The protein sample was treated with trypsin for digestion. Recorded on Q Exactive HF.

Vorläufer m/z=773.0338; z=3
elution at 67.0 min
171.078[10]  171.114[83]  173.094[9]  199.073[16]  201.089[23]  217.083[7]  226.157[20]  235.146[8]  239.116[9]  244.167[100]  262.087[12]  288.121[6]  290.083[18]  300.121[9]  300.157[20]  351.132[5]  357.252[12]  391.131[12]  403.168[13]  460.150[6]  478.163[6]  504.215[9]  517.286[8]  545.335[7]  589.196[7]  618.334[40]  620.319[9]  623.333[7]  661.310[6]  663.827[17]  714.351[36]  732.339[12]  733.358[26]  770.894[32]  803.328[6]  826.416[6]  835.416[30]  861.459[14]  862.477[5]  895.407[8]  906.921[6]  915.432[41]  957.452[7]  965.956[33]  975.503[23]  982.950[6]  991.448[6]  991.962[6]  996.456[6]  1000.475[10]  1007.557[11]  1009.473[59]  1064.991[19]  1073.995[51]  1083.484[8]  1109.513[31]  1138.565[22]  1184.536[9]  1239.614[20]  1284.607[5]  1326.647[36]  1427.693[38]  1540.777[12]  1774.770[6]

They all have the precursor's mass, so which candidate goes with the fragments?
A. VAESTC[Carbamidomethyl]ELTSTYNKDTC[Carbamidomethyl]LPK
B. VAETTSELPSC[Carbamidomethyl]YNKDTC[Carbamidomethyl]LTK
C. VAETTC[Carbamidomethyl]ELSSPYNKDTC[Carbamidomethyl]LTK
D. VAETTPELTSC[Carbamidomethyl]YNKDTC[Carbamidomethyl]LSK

VAESTC[Carbamidomethyl]ELTSTYNKDTC[Carbamidomethyl]LPK, choice A. Tally of matched b and y ions: 24 for A, 5 for B, 9 for C and 5 for D.

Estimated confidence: 0.99
Peaks accounted for: {"171.114": "b2", "173.094": "AE-28 internal", "199.073": "ES-18 internal", "201.089": "AE internal", "217.083": "ES internal", "226.157": "y2-18", "244.167": "y2", "262.087": "TC[Carbamidomethyl] internal", "288.121": "AES internal", "290.083": "C[Carbamidomethyl]E internal", "300.157": "b3", "357.252": "y3", "391.131": "TC[Carbamidomethyl]E internal", "403.168": "C[Carbamidomethyl]EL internal", "478.163": "ESTC[Carbamidomethyl] internal", "504.215": "TC[Carbamidomethyl]EL internal", "517.286": "y4", "618.334": "y5", "663.827": "y11^2", "714.351": "y12^2", "733.358": "y6", "770.894": "y13^2", "826.416": "y14-18^2", "835.416": "y14^2", "861.459": "y7", "906.921": "y15-17^2", "915.432": "y15^2", "965.956": "y16^2", "975.503": "y8", "991.448": "b9", "1000.475": "y17-18^2", "1009.473": "y17^2", "1064.991": "y18-18^2", "1073.995": "y18^2", "1109.513": "y19^2", "1138.565": "y9", "1239.614": "y10", "1326.647": "y11", "1427.693": "y12", "1540.777": "y13"}